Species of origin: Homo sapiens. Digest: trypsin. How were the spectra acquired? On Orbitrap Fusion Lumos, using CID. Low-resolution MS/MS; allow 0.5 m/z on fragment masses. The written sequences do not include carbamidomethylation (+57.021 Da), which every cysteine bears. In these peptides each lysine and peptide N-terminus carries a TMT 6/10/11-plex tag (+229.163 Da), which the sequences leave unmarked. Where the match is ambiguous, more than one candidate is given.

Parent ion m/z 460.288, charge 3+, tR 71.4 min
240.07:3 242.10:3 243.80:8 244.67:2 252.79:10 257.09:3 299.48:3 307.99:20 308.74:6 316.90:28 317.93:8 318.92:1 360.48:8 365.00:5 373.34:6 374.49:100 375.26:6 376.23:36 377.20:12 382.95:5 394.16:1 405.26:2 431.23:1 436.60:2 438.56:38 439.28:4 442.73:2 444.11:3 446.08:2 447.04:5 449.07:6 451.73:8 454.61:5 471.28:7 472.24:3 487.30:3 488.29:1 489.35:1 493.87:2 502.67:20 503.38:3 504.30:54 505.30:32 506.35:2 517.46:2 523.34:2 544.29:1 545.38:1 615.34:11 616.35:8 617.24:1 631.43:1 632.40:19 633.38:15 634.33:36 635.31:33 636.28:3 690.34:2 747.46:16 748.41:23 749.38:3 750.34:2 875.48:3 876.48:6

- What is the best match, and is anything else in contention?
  {"IQYLQQK": 0.98}

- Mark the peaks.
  {"252.79": "y2 2+", "316.90": "y3 2+", "373.34": "y4 2+", "374.49": "b4 2+", "376.23": "y1", "377.20": "y1 M+1", "438.56": "b5 2+", "471.28": "b2", "472.24": "b2 M+1", "487.30": "y2-NH3", "502.67": "b6 2+", "504.30": "y2", "615.34": "y3-NH3", "632.40": "y3", "634.33": "b3", "747.46": "b4", "875.48": "b5"}

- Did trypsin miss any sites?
  None were missed.

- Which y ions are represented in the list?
  y1, y2, y3 and y4.

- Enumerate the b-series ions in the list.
  b2, b3, b4, b5 and b6.